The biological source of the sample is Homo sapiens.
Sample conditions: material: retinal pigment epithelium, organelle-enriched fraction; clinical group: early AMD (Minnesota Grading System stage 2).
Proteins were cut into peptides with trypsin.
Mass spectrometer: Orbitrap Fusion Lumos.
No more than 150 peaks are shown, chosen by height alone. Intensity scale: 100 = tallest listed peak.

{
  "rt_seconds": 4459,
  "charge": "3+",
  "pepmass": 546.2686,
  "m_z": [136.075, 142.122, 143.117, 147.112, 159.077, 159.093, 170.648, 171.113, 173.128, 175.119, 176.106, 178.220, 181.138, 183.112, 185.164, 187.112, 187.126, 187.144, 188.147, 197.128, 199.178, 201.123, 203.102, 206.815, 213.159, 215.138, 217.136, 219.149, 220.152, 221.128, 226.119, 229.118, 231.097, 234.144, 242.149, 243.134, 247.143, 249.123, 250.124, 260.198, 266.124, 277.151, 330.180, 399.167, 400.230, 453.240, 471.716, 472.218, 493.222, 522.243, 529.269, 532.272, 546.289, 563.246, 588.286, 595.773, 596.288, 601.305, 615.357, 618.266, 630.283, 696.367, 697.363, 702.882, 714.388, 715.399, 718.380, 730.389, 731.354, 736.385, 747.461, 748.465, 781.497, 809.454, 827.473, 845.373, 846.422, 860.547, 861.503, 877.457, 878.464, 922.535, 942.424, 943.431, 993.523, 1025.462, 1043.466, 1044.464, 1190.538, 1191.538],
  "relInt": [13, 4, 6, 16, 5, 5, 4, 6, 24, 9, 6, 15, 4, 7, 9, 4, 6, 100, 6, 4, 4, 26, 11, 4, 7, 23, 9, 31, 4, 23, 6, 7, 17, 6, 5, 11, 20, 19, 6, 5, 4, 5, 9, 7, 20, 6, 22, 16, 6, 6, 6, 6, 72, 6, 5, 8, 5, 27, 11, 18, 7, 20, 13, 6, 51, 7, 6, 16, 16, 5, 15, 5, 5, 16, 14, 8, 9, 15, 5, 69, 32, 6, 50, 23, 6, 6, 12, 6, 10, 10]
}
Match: VTFVFTPSQHWC(cam)K [99%]
PTMs: carbamidomethylation on C12
Error: -1.7 ppm
Intensity explained: 22%
Species: Homo sapiens
Order taken from the database: V1-T2, F3-V4, S8-Q9, W11-C12
What each peak is: 147.112 y1 | 493.222 y3 | 630.283 y4 | 845.373 y6 | 942.424 y7 | 471.716 y7(2+) | 1043.466 y8 | 522.243 y8(2+) | 1190.538 y9 | 595.773 y9(2+) | 201.123 b2 | 1025.462 y8-H2O | 183.112 b2-H2O | 330.180 b3-H2O | 173.128 a2 | 159.093 W immonium | 472.218 y7(2+) M+1 | 943.431 y7 M+1 | 1044.464 y8 M+1 | 1191.538 y9 M+1